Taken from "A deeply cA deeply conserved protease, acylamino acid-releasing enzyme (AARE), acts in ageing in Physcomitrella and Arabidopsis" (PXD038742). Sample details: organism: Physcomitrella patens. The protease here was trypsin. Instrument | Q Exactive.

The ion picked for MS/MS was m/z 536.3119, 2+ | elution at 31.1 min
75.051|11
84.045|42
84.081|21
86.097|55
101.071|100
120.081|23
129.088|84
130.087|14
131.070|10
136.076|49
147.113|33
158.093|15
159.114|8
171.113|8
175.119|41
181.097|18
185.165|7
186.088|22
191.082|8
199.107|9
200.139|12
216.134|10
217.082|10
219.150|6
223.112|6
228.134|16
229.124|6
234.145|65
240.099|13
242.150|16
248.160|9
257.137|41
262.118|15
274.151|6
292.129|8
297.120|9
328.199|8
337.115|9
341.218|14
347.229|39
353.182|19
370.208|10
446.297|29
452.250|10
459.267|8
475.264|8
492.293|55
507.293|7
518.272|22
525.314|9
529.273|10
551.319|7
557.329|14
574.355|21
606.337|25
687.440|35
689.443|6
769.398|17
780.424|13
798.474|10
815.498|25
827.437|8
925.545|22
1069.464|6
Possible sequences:
1. AGQQLQVLSK 99%
Modifications: none
Elemental formula: C46H82N14O15
Monoisotopic mass: 1070.6084 Da
Cleavages seen: 7 of 9
Protein: Gamma-tubulin complex component (LOC112288988, A0A2K1JW52)
Protein positions: 569-578
Neutral mass: 1070.609 Da
Order not shown by the fragments: A1-Q3
What each peak is: 147.113 = y1 | 234.145 = y2 | 347.229 = y3 | 446.297 = y4 | 574.355 = y5 | 687.440 = y6 | 815.498 = y7 | 130.087 = y1-NH3 | 216.134 = y2-H2O | 557.329 = y5-NH3 | 798.474 = y7-NH3 | 925.545 = y8-H2O | 240.099 = b3-NH3 | 101.071 = a2 | 341.218 = internal LQV | 370.208 = internal QQL | 84.045 = imm Q-NH3 | 84.081 = imm K-NH3 | 86.097 = imm L/I